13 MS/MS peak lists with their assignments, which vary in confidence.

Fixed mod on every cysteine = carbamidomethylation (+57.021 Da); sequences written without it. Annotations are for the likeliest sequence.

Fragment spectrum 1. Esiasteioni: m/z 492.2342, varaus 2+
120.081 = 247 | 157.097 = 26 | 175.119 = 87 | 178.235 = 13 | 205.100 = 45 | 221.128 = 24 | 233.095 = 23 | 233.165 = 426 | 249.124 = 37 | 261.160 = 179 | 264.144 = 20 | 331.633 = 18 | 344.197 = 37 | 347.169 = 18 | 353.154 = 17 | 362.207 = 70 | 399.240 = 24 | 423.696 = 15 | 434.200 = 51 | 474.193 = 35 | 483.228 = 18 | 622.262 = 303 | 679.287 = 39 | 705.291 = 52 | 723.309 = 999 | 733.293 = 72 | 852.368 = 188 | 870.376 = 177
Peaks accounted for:
- 175.119: y1+
- 347.169: y3+
- 434.200: y4+
- 622.262: y6+
- 723.309: y7+
- 870.376: y8+
- 261.160: b2+
- 362.207: b3+
- 474.193: y5-NH3+
- 353.154: y7-H2O++
- 852.368: y8-H2O+
- 344.197: b3-H2O+
- 233.165: a2+
- 483.228: precursor-H2O++
- 205.100: internal-TM-CO
- 221.128: internal-FT-CO
- 233.095: internal-TM
- 249.124: internal-FT
- 120.081: immonium F
Top hit: LFTMGSGDR
Conf.: 0.98
Alternative assignments: none close
Mods: none | Organism: Trichoplusia ni | Residues the ladder does not order: M4-G5, G7-D8

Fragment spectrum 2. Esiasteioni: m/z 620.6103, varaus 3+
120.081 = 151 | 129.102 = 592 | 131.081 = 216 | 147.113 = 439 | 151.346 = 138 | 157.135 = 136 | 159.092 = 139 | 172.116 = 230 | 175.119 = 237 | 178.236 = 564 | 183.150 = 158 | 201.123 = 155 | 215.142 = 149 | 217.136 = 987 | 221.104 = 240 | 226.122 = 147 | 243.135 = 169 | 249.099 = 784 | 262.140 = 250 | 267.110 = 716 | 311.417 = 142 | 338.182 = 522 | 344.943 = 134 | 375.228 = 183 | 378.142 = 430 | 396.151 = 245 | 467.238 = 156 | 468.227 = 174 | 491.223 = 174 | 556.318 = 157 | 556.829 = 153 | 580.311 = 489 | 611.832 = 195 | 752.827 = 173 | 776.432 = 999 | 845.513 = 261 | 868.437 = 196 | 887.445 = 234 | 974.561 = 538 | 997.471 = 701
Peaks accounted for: no assignments
Top hit: no peptide assigned

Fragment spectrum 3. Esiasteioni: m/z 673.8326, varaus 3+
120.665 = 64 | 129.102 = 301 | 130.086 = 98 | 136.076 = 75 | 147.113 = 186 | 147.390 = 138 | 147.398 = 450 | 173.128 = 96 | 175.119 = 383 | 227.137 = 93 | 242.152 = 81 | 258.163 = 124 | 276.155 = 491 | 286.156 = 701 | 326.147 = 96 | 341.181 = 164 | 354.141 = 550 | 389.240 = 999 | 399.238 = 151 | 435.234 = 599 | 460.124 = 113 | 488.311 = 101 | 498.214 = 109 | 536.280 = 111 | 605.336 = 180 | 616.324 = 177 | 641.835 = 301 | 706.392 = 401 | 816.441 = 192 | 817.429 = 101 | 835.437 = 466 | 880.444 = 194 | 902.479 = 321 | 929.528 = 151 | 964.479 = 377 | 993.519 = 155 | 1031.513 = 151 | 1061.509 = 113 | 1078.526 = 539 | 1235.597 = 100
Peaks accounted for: no assignments
Top hit: unknown

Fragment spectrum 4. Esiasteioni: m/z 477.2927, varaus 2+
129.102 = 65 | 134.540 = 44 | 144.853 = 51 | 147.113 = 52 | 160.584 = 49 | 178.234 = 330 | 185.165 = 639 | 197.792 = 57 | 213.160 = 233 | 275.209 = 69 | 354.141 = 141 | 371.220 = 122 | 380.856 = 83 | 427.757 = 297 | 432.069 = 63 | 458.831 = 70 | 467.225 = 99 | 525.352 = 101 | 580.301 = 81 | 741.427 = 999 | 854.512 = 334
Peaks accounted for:
- 147.113: y1+
- 275.209: y2+
- 525.352: y4+
- 741.427: y6+
- 371.220: y6++
- 854.512: y7+
- 427.757: y7++
- 213.160: b2+
- 129.102: y1-H2O+
- 185.165: a2+
- 354.141: internal-TDH
- 467.225: internal-LTDH
Top hit: VLTDHLKK
Conf.: 0.80
Alternative assignments: none close

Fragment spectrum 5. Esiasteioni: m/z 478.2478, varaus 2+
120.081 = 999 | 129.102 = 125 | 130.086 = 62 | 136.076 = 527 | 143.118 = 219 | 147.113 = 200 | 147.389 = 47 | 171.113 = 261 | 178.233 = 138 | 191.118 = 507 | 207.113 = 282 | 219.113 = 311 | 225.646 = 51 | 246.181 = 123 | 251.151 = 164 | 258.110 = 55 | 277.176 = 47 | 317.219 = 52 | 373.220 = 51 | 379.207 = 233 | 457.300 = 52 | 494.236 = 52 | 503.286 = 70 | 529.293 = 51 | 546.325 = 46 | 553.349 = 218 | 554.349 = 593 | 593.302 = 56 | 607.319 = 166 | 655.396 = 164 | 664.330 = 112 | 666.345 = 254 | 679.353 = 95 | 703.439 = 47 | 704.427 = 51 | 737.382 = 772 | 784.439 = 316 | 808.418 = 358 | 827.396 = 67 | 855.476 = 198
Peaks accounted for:
- 147.113: y1+
- 246.181: y2+
- 503.286: y4+
- 666.345: y5+
- 737.382: y6+
- 808.418: y7+
- 219.113: b2+
- 129.102: y1-H2O+
- 130.086: y1-NH3+
- 191.118: a2+
- 258.110: internal-EQ
- 120.081: immonium F
- 136.076: immonium Y
Top hit: FAAYEQVK
Conf.: 0.95
Alternative assignments: none close
Mods: none | Residues the ladder does not order: E5-Q6

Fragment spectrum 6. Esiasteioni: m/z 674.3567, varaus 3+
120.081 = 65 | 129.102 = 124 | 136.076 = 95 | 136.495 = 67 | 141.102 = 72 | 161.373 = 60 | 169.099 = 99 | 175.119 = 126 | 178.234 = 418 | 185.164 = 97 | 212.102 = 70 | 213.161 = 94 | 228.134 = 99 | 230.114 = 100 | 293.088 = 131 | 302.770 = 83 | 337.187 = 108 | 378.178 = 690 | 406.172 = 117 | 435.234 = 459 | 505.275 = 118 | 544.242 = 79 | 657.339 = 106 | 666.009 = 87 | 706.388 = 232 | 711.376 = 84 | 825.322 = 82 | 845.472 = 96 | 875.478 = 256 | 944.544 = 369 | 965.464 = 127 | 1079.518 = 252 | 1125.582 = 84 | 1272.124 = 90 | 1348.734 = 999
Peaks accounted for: no assignments
Top hit: unidentified

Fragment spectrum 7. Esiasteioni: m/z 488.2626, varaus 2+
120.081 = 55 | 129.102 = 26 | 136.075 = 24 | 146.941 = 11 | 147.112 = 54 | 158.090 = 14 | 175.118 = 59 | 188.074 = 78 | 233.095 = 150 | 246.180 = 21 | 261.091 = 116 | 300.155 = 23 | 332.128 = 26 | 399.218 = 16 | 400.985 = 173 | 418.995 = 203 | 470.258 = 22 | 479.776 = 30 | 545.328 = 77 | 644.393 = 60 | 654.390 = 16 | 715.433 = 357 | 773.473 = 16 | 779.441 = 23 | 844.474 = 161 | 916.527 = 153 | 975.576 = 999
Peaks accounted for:
- 147.112: y1+
- 246.180: y2+
- 545.328: y5+
- 644.393: y6+
- 715.433: y7+
- 844.474: y8+
- 261.091: b2+
- 332.128: b3+
- 129.102: y1-H2O+
- 233.095: a2+
- 300.155: internal-EAV
Top hit: MEAVEGLVK
Conf.: 0.95
Alternative assignments: none close
Mods: none | Organism: Trichoplusia ni | Residues the ladder does not order: E5-L7

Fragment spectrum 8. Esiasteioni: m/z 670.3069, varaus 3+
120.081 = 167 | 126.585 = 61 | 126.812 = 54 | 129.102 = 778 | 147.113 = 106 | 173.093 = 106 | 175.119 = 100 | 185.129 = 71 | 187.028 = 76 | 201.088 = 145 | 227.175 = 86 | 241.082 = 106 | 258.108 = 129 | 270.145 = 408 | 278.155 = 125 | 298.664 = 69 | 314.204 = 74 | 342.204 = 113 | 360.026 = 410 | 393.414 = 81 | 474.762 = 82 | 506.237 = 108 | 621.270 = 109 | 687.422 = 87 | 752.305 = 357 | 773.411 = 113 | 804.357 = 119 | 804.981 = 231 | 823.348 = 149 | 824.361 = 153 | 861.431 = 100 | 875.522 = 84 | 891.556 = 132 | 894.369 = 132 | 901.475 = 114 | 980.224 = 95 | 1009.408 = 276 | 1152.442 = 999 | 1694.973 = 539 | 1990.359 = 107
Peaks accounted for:
- 175.119: y1+
- 506.237: y4+
- 621.270: y5+
- 752.305: y6+
- 823.348: y7+
- 894.369: y8+
- 1009.408: y9+
- 120.081: immonium F
Top hit: KPEAVFQEADAAMDMAER
Conf.: 0.90
Alternative assignments: none close
Mods: none | Residues the ladder does not order: K1-A9, M15-E17

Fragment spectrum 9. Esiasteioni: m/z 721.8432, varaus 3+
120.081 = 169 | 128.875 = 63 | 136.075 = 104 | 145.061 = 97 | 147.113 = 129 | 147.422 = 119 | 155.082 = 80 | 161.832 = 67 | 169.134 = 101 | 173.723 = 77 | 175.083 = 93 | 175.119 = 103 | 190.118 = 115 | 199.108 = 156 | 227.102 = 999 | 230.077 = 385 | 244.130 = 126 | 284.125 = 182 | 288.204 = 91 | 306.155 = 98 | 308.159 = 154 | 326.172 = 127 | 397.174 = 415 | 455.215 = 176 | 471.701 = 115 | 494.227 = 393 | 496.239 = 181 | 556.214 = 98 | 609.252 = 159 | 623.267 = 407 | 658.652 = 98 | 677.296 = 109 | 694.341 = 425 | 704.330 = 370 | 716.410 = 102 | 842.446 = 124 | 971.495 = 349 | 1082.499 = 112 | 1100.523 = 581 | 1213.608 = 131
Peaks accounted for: no assignments
Top hit: no peptide assigned

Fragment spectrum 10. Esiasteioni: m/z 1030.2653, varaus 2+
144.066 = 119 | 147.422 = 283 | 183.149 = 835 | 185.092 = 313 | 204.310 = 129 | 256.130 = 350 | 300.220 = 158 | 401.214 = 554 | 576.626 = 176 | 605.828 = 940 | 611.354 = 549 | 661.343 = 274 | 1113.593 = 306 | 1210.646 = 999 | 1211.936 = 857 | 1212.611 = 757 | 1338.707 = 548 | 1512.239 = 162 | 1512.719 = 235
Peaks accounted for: no assignments
Top hit: not identified

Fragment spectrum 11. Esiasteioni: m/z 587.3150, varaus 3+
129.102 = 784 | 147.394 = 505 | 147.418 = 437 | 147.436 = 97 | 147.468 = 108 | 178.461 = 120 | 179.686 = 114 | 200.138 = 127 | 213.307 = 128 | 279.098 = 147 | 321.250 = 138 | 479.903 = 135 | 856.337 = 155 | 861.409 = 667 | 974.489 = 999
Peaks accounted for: no assignments
Top hit: unassigned

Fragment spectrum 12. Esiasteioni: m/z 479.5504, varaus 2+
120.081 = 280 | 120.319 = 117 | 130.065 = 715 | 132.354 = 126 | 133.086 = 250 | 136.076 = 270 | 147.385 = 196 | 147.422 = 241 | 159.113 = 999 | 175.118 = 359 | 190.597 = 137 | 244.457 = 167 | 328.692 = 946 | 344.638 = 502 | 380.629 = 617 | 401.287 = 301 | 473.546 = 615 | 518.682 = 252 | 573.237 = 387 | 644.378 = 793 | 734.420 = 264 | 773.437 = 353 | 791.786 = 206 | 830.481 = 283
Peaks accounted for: no assignments
Top hit: unassigned

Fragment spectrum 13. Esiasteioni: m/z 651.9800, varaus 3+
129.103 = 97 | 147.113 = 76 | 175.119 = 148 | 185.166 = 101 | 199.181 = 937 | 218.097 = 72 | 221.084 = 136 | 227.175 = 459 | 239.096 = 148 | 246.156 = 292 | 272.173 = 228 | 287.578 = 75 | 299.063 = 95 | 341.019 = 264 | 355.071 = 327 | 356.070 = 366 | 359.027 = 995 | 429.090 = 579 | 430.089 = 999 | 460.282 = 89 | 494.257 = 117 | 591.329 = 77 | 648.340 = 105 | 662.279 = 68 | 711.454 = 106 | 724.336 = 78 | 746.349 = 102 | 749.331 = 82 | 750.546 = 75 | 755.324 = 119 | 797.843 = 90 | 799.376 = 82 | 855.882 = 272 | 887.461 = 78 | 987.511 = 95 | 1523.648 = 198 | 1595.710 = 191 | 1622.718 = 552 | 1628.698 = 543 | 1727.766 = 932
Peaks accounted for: no assignments
Top hit: unassigned

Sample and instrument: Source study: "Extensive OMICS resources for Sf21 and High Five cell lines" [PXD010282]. Organisms in this study: Spodoptera frugiperda and Trichoplusia ni. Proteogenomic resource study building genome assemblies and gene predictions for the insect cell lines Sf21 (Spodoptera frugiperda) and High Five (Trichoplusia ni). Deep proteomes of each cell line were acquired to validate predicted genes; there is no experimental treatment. Enzyme used for proteolysis: trypsin. Charge deconvolution was applied to those fragments whose charge was readable.